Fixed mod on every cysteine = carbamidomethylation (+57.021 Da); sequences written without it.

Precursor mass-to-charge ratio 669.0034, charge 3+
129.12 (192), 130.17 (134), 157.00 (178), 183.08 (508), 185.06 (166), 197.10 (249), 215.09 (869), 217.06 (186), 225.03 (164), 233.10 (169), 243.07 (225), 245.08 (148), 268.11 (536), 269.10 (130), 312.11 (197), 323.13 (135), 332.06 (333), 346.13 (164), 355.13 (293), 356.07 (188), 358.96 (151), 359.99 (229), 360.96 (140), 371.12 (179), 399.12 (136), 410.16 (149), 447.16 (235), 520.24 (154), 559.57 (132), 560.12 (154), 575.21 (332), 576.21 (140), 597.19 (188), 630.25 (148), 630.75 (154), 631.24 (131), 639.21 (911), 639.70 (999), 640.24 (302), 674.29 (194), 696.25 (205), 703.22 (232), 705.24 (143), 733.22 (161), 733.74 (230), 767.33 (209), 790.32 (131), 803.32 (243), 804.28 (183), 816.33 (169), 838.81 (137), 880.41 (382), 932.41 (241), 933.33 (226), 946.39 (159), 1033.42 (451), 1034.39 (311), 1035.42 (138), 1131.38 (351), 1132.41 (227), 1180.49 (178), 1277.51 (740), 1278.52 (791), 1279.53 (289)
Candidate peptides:
- EISPIGMPFTEEVKDGQK 0.99
Modifications: none
Explained intensity: 41%
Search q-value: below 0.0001
From protein: Transglutaminase-like (Tery_1534, Q115K9)
Location: 302-319
Protein's organism: Trichodesmium erythraeum
Precursor neutral mass: 2003.988 Da
Stretches of unproven order: E1-I2, G16-K18
Peaks accounted for: 215.09: a_2, 225.03: b_2-H2O, 243.07: b_2, 312.11: b_3-H2O, 332.06: y_3, 399.12: a_4, 447.16: y_4, 575.21: y_5, 576.21: y_5 iso1, 597.19: b_6, 630.25: y_11-H2O²⁺, 639.70: y_11²⁺, 674.29: y_6, 705.24: y_12²⁺, 733.74: y_13²⁺, 790.32: y_14²⁺, 803.32: y_7, 838.81: y_15²⁺, 932.41: y_8, 1033.42: y_9, 1034.39: y_9 iso1, 1180.49: y_10, 1277.51: y_11

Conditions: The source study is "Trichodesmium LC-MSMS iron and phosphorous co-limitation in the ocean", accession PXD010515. The biological material was derived from Trichodesmium erythraeum IMS101. Conditions of this sample: strain: IMS101. Protein cleavage by trypsin. Mass spectrometer used: Orbitrap Fusion. MS2 resolution: low (0.5 m/z tolerance).